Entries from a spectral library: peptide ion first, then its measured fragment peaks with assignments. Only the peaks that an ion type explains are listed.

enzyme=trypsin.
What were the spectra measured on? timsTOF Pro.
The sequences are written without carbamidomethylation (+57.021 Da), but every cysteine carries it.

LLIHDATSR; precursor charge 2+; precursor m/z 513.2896
245.126 4 y2-NH3
343.661 12 y6²⁺
363.197 5 y3
400.206 7 y7²⁺
425.176 5 internal HDAT
434.234 33 y4
456.746 7 y8²⁺
531.252 8 y5-H2O
549.263 100 y5
668.307 5 y6-H2O
669.298 15 y6-NH3
686.320 93 y6
799.407 29 y7
800.406 29 y7+i
Certainty: almost certain, 99%